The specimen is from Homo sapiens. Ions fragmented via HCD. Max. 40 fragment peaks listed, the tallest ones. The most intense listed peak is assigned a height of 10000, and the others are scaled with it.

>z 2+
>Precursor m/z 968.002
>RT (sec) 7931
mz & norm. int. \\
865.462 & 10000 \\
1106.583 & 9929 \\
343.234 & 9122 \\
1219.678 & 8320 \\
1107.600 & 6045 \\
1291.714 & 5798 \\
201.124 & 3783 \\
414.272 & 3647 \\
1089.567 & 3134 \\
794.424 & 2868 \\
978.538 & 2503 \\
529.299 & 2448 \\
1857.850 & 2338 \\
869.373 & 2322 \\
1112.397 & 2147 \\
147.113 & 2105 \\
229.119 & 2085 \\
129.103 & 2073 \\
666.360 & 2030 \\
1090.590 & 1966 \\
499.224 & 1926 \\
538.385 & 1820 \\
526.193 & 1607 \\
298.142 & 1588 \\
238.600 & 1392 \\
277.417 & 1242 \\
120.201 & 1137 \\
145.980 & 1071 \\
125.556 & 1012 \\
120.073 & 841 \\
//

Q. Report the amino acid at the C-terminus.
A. K, that is, lysine.

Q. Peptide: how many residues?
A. 18 residues in total.

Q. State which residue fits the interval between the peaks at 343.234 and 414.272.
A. The observed gap, 71.038, agrees with the residue mass of alanine (A), 71.037.

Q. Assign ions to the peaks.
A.
* 147.113 = y1 +K
* 343.234 = y3 +PV
* 414.272 = y4 +A
* 529.299 = y5 +D
* 666.360 = y6 +H
* 794.424 = y7 +Q
* 865.462 = y8 +A
* 978.538 = y9 +I
* 1106.583 = y10 +Q
* 1219.678 = y11 +I
* 229.119 = b2 +DL
* 129.103 = y1-H2O
* 1089.567 = y10-NH3
* 298.142 = b3-H2O
* 499.224 = b5-H2O
* 201.124 = a2

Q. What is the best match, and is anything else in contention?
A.
#1 DLSSNQAIQIAQHDAPVK (99%)

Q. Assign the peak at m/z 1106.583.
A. m/z 1106.583 is y10: the last 10 residues (QIAQHDAPVK), charge 1+.

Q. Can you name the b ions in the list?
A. b2.

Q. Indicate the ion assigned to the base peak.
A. The signal at m/z 865.462 is annotated y8: the last 8 residues (AQHDAPVK), charge 1+.

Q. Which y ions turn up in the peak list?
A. y1, y3, y4, y5, y6, y7, y8, y9, y10 and y11.